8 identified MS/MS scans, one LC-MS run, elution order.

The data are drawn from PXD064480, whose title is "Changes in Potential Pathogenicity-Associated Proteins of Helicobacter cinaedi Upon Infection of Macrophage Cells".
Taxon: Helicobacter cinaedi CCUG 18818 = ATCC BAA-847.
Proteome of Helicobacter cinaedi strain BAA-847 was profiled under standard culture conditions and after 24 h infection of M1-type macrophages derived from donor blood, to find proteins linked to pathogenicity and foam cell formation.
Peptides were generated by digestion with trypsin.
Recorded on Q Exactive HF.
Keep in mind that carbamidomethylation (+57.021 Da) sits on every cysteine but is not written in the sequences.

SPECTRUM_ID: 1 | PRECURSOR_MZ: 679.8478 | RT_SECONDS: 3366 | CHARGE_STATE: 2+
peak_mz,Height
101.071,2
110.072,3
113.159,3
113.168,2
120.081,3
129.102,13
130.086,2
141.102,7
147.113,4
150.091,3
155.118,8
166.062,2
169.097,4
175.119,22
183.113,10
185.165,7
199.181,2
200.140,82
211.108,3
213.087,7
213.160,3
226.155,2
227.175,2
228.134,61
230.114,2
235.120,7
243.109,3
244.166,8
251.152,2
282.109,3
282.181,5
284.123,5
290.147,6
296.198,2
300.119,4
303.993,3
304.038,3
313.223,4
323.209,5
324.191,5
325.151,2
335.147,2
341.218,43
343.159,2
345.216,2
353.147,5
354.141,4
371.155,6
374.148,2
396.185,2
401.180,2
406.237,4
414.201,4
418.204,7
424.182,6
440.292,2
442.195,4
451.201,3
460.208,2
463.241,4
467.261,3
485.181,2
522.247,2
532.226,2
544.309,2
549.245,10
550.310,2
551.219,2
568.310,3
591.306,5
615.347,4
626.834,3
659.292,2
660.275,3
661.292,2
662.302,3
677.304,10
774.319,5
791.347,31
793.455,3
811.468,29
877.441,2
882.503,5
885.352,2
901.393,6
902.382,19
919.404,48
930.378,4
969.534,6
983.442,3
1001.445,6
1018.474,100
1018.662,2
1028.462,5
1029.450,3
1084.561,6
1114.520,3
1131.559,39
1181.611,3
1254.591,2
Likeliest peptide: NLIVQNQMQDR 0.99
Chemical formula: C55H95N19O19S | Neutral mass: 1357.681 Da
Fragment ions: immonium Q at 101.071, y1 at 175.119, internal IV-CO at 185.165, internal LI-CO at 199.181, a2 at 200.140, b2-NH3 at 211.108, internal IV at 213.160, internal LI at 227.175, b2 at 228.134, internal QN at 243.109, y2 at 290.147, a3 at 313.223, b3-H2O at 323.209, b3-NH3 at 324.191, b3 at 341.218, internal NQM at 374.148, y3-NH3 at 401.180, y3 at 418.204, b4 at 440.292, y7-H2O++ at 451.201, y7++ at 460.208, y4 at 549.245, y5-H2O at 659.292, y5-NH3 at 660.275, y5 at 677.304, y6-NH3 at 774.319, y6 at 791.347, y7-H2O at 901.393, y7-NH3 at 902.382, y7 at 919.404, y8-NH3 at 1001.445, y8 at 1018.474, y9 at 1131.559

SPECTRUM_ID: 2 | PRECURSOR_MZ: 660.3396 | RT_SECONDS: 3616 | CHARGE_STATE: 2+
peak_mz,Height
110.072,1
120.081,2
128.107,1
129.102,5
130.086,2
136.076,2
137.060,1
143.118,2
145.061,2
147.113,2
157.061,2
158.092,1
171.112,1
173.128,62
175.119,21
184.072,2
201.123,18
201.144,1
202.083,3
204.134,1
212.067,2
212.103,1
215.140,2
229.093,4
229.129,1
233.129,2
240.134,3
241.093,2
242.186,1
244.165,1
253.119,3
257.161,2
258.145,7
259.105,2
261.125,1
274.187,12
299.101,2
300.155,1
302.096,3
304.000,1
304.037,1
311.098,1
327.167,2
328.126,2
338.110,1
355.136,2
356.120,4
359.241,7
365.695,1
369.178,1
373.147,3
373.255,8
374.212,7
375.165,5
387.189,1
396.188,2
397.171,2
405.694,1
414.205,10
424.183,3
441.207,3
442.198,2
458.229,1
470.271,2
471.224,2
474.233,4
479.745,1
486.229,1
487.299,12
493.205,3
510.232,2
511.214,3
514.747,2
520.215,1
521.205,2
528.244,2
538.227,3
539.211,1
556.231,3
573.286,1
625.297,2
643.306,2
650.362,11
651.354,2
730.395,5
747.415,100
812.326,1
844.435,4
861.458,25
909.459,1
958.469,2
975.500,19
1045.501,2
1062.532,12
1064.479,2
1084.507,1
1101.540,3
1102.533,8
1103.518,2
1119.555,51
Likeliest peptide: SLGSNNPYNVVR 0.99
Chemical formula: C56H90N18O19 | Neutral mass: 1318.665 Da
Fragment ions: immonium Y at 136.076, internal LG-CO at 143.118, internal GS at 145.061, y1-NH3 at 158.092, internal LG at 171.112, a2 at 173.128, y1 at 175.119, internal SN-H2O at 184.072, b2 at 201.123, internal SN at 202.083, internal NP at 212.103, internal NN at 229.093, internal PY-CO at 233.129, b3-H2O at 240.134, internal GSN-H2O at 241.093, y2-NH3 at 257.161, b3 at 258.145, internal GSN at 259.105, internal PY at 261.125, y2 at 274.187, b4-H2O at 327.167, y6-NH3++ at 365.695, internal GSNN at 373.147, y3 at 373.255, y6++ at 374.212, internal NPY at 375.165, b5-H2O at 441.207, b5-NH3 at 442.198, y4-NH3 at 470.271, internal PYNV at 474.233, y8-NH3++ at 479.745, y4 at 487.299, b6-NH3 at 556.231, y5 at 650.362, y6-NH3 at 730.395, y6 at 747.415, y7-NH3 at 844.435, y7 at 861.458, y8-NH3 at 958.469, y8 at 975.500, y9-NH3 at 1045.501, y9 at 1062.532, y10-H2O at 1101.540, y10-NH3 at 1102.533, y10 at 1119.555

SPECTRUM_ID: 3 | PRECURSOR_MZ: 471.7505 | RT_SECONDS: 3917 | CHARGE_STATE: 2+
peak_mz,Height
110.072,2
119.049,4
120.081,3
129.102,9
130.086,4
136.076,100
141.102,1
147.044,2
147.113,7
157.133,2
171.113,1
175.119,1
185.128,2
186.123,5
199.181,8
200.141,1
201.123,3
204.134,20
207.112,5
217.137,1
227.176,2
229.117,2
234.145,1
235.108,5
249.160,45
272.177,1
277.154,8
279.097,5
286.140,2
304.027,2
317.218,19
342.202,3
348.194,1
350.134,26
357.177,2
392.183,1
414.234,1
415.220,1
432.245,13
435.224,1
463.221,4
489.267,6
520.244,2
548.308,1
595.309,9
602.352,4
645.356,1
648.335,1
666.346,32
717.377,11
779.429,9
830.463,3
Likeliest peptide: YLAYDLGK 0.99
Chemical formula: C45H67N9O13 | Neutral mass: 941.486 Da
Fragment ions: y1-H2O at 129.102, y1-NH3 at 130.086, immonium Y at 136.076, y1 at 147.113, internal LA-CO at 157.133, internal LG at 171.113, internal LA at 185.128, y2-H2O at 186.123, internal DL-CO at 201.123, y2 at 204.134, internal AY-CO at 207.112, internal DL at 229.117, internal AY at 235.108, a2 at 249.160, b2 at 277.154, internal YD at 279.097, internal DLG at 286.140, y3 at 317.218, b3 at 348.194, internal AYD at 350.134, internal YDL at 392.183, y4-H2O at 414.234, y4-NH3 at 415.220, y4 at 432.245, internal LAYD at 463.221, y5 at 595.309, y6-H2O at 648.335, y6 at 666.346, y7 at 779.429
Apparently also in the isolation window: LLDLGPTSK (2+), giving b2 at 227.176, y2 at 234.145, b3 at 342.202, y5 at 489.267, y6 at 602.352, y7 at 717.377, y8 at 830.463

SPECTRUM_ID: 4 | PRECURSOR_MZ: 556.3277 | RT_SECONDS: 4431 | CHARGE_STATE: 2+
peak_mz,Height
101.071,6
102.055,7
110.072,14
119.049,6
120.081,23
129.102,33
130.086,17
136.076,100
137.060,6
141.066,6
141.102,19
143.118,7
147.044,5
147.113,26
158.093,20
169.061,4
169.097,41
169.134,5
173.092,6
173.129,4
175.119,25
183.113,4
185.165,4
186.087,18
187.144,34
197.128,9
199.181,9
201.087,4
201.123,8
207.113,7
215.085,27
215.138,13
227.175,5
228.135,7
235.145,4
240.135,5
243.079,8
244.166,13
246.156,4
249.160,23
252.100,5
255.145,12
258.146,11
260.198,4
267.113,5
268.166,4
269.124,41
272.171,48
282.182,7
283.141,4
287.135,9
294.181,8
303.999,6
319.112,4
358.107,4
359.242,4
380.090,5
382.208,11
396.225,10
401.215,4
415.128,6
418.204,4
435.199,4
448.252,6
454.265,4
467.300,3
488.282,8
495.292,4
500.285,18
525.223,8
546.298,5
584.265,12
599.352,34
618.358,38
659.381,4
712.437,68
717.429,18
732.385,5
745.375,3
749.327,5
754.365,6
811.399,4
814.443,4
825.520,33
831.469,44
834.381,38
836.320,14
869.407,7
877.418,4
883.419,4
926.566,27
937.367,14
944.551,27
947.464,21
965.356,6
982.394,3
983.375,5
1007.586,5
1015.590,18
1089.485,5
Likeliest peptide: NATILVVEPR 0.99
Chemical formula: C49H86N14O15 | Neutral mass: 1110.641 Da
Fragment ions: immonium E at 102.055, a2 at 158.093, b2-NH3 at 169.061, y1 at 175.119, b2 at 186.087, y2-NH3 at 255.145, b3-H2O at 269.124, y2 at 272.171, b3 at 287.135, b4-H2O at 382.208, y3 at 401.215, b5-H2O at 495.292, y4 at 500.285, y5 at 599.352, y6 at 712.437, y7 at 825.520, y8 at 926.566

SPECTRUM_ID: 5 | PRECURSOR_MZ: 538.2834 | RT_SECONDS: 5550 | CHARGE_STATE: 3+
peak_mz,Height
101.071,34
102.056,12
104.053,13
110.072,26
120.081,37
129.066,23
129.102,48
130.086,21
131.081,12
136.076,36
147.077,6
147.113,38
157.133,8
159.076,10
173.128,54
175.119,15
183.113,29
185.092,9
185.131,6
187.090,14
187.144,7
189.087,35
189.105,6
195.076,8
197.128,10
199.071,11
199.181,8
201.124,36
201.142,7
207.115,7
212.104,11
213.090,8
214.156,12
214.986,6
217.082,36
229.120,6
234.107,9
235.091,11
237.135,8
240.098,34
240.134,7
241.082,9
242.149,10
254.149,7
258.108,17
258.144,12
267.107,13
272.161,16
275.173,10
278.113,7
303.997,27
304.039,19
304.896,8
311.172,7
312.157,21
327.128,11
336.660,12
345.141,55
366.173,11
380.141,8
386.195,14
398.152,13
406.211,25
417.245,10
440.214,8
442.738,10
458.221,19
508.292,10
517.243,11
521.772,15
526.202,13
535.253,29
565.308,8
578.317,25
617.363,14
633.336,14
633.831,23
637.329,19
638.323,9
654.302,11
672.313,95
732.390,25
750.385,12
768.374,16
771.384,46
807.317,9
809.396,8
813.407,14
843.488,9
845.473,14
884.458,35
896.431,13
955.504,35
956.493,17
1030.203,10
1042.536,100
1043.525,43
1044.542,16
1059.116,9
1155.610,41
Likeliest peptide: ISEQLSALVHEMQK 0.99
Chemical formula: C69H117N19O23S | Neutral mass: 1611.828 Da
Fragment ions: immonium Q at 101.071, immonium E at 102.056, immonium M at 104.053, immonium H at 110.072, y1-H2O at 129.102, y1-NH3 at 130.086, internal SA-CO at 131.081, y1 at 147.113, internal SA at 159.076, a2 at 173.128, b2-H2O at 183.113, internal SE-CO at 189.087, internal SE-H2O at 199.071, b2 at 201.124, internal QL-CO at 214.156, internal SE at 217.082, internal VH at 237.135, internal EQ-H2O at 240.098, internal QL at 242.149, internal LSA-H2O at 254.149, internal EQ at 258.108, y2-NH3 at 258.144, internal HE at 267.107, internal LSA at 272.161, y2 at 275.173, b3-H2O at 312.157, internal SEQ-H2O at 327.128, y5++ at 336.660, internal SEQ at 345.141, internal HEM-H2O at 380.141, y6++ at 386.195, internal HEM at 398.152, y3 at 406.211, b4-H2O at 440.214, y7++ at 442.738, b4 at 458.221, y4-H2O at 517.243, y9++ at 521.772, y4 at 535.253, y10++ at 578.317, y11-H2O++ at 633.336, y11-NH3++ at 633.831, y5-H2O at 654.302, y5 at 672.313, y13++ at 750.385, y6 at 771.384, y7 at 884.458, y8 at 955.504, y9 at 1042.536, y10 at 1155.610

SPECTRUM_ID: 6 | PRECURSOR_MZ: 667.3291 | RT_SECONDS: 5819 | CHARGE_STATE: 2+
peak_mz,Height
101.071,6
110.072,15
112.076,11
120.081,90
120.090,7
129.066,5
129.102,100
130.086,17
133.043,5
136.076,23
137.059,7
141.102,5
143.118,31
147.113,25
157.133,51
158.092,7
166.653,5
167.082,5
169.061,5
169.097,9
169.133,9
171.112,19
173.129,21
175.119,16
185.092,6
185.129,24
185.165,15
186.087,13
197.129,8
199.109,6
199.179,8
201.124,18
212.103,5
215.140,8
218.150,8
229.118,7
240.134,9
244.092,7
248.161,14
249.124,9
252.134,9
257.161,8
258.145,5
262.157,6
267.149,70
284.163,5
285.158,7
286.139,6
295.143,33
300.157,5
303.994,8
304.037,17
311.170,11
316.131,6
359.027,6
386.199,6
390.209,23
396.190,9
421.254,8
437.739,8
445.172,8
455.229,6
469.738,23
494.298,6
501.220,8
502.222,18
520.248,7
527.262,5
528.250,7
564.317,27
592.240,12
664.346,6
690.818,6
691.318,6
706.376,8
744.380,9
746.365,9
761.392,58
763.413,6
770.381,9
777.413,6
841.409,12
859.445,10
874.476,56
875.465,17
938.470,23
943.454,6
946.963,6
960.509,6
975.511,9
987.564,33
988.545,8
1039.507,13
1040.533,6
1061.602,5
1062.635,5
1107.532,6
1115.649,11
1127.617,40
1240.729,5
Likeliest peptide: FFTPAM[Oxidation]EFVTK 0.99
Chemical formula: C64H92N12O17S | Neutral mass: 1332.644 Da
Fragment ions: immonium F at 120.081, y1-H2O at 129.102, y1-NH3 at 130.086, y1 at 147.113, y2 at 248.161, a2 at 267.149, b2 at 295.143, internal PAM[Oxidation] at 316.131, b3 at 396.190, y8-CH4SO++ at 437.739, internal PAM[Oxidation]E at 445.172, y8++ at 469.738, y4 at 494.298, internal PAM[Oxidation]EF at 592.240, y6-CH4SO at 706.376, y6 at 770.381, y7-CH4SO at 777.413, y7 at 841.409, y8 at 938.470, y9-CH4SO at 975.511, y9 at 1039.507

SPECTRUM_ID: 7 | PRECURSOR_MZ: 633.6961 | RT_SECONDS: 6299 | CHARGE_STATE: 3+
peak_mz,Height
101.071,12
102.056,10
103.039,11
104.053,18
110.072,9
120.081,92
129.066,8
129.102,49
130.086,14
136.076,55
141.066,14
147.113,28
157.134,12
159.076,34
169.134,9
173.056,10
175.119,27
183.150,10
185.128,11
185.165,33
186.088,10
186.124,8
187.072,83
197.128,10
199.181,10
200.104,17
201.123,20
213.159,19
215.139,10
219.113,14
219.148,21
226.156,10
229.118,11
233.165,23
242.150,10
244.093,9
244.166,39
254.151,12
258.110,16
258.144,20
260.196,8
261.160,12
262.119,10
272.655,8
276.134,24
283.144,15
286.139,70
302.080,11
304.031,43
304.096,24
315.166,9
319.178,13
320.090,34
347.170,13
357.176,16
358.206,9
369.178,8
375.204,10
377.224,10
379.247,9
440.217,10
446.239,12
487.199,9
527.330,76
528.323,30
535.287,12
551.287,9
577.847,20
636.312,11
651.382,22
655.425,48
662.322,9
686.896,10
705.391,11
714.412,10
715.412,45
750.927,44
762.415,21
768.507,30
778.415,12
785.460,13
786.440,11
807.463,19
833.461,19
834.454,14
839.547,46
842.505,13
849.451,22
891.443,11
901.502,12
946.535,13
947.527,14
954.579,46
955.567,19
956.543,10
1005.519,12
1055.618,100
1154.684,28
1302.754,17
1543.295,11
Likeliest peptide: GEVLAGAFVTDAIKPGVVR 0.99
Chemical formula: C86H143N23O25 | Neutral mass: 1898.066 Da
Fragment ions: internal AG-CO at 101.071, immonium E at 102.056, immonium F at 120.081, internal AG at 129.066, internal LA-CO at 157.134, a2 at 159.076, y1 at 175.119, internal LA at 185.128, internal VL-CO at 185.165, b2 at 187.072, internal AGA at 200.104, internal VT at 201.123, internal VL at 213.159, internal AF at 219.113, internal KP at 226.156, internal EV at 229.118, internal LAG at 242.150, internal PGV at 254.151, a3 at 258.144, internal GAF at 276.134, b3 at 286.139, internal AGAF at 347.170, internal GAFV at 375.204, y5 at 527.330, y11++ at 577.847, y12++ at 651.382, y6 at 655.425, y13++ at 686.896, y14++ at 715.412, y15++ at 750.927, y7 at 768.507, y16++ at 807.463, y8 at 839.547, y9 at 954.579, y10 at 1055.618, y11 at 1154.684

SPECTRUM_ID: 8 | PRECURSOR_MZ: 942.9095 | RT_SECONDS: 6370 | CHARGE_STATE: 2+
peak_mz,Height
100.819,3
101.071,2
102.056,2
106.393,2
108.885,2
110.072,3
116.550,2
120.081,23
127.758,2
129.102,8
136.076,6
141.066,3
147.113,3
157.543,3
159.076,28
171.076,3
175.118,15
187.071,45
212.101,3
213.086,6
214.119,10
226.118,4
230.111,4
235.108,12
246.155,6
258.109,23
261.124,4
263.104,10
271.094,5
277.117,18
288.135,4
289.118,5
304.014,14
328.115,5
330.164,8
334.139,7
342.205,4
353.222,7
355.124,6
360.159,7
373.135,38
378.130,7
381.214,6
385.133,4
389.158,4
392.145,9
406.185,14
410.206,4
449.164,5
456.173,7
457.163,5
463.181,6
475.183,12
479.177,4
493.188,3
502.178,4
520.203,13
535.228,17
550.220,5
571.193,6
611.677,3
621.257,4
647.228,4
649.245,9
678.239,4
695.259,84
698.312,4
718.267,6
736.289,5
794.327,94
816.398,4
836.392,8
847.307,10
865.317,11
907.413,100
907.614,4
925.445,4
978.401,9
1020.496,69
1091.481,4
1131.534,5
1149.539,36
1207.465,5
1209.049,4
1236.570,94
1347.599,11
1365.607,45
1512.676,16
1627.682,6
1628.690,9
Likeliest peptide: DAADFESEIIVCECAR 0.99
Chemical formula: C77H121N21O30S2 | Neutral mass: 1883.804 Da
Fragment ions: immonium E at 102.056, immonium F at 120.081, a2 at 159.076, y1 at 175.118, b2 at 187.071, a3 at 230.111, internal DF-CO at 235.108, y2 at 246.155, b3 at 258.109, internal DF at 263.104, internal FE at 277.117, internal SEI at 330.164, internal ADF at 334.139, b4-H2O at 355.124, b4 at 373.135, y3-NH3 at 389.158, internal DFE at 392.145, y3 at 406.185, internal ADFE at 463.181, internal DFES at 479.177, b5 at 520.203, y4 at 535.228, b6 at 649.245, y5-NH3 at 678.239, y5 at 695.259, b7-H2O at 718.267, y6 at 794.327, b8-H2O at 847.307, b8 at 865.317, y7 at 907.413, b9 at 978.401, y8 at 1020.496, b10 at 1091.481, y9-H2O at 1131.534, y9 at 1149.539, y10 at 1236.570, y11-H2O at 1347.599, y11 at 1365.607, y12 at 1512.676